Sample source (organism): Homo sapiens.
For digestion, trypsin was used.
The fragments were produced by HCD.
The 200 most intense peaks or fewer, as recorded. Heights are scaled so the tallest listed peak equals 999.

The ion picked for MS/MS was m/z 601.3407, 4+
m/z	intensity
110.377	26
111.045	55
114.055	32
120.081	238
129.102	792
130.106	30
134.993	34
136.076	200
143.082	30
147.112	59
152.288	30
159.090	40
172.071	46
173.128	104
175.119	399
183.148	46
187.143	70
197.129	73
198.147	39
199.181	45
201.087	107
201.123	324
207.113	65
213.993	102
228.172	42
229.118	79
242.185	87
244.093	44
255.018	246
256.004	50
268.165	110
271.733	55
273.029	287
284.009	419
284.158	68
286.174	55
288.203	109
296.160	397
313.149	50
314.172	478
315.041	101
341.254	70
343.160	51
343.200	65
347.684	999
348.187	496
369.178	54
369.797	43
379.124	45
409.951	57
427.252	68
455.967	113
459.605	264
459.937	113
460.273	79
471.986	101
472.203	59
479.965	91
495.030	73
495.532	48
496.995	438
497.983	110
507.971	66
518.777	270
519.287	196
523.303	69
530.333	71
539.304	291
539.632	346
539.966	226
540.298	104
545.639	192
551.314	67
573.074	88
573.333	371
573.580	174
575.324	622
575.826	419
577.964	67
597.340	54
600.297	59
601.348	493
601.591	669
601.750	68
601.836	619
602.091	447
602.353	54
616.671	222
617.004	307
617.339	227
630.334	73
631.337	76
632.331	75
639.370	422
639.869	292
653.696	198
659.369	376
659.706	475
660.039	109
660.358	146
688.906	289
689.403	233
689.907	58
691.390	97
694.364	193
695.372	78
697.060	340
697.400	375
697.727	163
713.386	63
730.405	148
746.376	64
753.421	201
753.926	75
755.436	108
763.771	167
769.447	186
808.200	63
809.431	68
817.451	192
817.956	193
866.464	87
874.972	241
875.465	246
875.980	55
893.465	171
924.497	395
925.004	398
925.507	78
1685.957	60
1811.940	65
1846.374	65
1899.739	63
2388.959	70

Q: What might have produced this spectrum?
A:
1. [Acetyl]-ASLLKVDQEVKLKVDSFRER - almost certain, 99%

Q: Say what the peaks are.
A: 347.68 y5(2+); 575.32 y9(2+); 348.19 y5(2+) iso1; 314.17 b3; 659.71 y16(3+) iso1; 639.37 y10(2+); 575.83 y9(2+) iso1; 175.12 y1; 925.00 y15(2+) iso1; 296.16 b3-H2O; 924.50 y15(2+); 659.37 y16(3+); 697.40 y17(3+) iso1; 697.06 y17(3+); 201.12 internal SL; 617.00 y15(3+) iso1; 639.87 y10(2+) iso1; 688.91 y11(2+); 518.78 y8(2+); 459.61 y11(3+); 874.97 y14(2+); 120.08 imm(F); 689.40 y11(2+) iso1; 617.34 y15(3+) iso2; 616.67 y15(3+); 753.42 y12(2+); 817.96 y13(2+) iso1; 694.36 y5; 817.45 y13(2+); 769.45 b7; 763.77 y19(3+); 459.94 y11(3+) iso1; 660.04 y16(3+) iso2; 201.09 b2; 173.13 internal SL-CO; 866.46 y14-NH3(2+); 242.19 internal LK; 229.12 internal EV; 460.27 y11(3+) iso2; 695.37 y5 iso1; 925.51 y15(2+) iso2; 753.93 y12(2+) iso1; 341.25 internal LKV; 427.25 b4; 343.20 internal KVD; 472.20 internal VDQE; 689.91 y11(2+) iso2; 286.17 a3; 343.16 internal VDQ; 244.09 internal DQ; 228.17 internal KV; 114.06 b1

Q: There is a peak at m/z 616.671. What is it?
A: The peak at m/z 616.671 comes from y15(3+), that is, the last 15 residues (VDQEVKLKVDSFRER), charge 3+.

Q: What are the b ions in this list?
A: b1, b2, b3, b4 and b7.

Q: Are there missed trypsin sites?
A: The sequence shows 4: after K5, K11, K13 and R18.